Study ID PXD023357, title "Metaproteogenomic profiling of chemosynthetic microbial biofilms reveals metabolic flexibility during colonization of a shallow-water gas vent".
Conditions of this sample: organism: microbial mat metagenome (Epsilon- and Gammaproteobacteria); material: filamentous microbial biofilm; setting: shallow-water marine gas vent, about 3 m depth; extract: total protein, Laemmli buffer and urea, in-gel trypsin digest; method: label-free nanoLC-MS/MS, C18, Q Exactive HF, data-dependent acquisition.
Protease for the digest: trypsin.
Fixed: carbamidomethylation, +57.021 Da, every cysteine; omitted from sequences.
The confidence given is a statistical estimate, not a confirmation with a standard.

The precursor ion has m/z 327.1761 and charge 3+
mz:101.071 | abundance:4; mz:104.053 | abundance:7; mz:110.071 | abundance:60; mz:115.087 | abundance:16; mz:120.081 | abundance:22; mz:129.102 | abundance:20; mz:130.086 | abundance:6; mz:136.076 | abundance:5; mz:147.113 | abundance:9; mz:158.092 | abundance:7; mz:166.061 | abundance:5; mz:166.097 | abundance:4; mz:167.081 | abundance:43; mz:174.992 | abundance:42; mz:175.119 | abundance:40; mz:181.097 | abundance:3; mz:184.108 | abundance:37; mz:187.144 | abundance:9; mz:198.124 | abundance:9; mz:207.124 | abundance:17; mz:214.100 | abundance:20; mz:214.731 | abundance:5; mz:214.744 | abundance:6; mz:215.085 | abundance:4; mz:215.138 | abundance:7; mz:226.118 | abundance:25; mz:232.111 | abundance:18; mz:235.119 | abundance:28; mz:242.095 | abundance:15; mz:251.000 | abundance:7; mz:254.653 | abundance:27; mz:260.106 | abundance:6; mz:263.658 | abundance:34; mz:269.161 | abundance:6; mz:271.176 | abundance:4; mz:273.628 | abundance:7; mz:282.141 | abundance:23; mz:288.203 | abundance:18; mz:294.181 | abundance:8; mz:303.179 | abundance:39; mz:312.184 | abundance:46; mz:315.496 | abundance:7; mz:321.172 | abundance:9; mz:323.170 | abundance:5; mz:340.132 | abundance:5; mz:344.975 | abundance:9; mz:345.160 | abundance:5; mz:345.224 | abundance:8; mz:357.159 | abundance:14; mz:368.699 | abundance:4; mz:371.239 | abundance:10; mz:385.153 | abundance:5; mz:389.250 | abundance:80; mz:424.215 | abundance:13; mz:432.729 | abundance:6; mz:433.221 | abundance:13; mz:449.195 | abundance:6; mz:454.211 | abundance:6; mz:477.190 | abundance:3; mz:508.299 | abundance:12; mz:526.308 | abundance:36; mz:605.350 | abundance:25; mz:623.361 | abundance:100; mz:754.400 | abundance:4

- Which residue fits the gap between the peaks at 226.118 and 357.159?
  Difference 131.041, in line with methionine (M) (residue mass 131.040).

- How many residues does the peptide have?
  8 residues in total.

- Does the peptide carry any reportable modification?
  No, there is none to report.

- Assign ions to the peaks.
  175.119 y_1 | 288.203 y_2 | 389.250 y_3 | 526.308 y_4 | 263.658 y_4^2 | 623.361 y_5 | 312.184 y_5^2 | 754.400 y_6 | 226.118 b_2 | 357.159 b_3 | 454.211 b_4 | 158.092 y_1-17 | 271.176 y_2-17 | 371.239 y_3-18 | 508.299 y_4-18 | 254.653 y_4-18^2 | 605.350 y_5-18 | 303.179 y_5-18^2 | 368.699 y_6-18^2 | 432.729 y_7-18^2 | 433.221 y_7-17^2 | 340.132 b_3-17 | 198.124 a_2 | 321.172 precursor-18^3 | 187.144 int(TL-28) | 207.124 int(PH-28) | 215.138 int(TL) | 232.111 int(QM-28) | 235.119 int(PH) | 260.106 int(QM) | 101.071 imm. Q | 104.053 imm. M | 110.071 imm. H

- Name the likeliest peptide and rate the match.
  PQMPHTLR
Match confidence: confident, 99%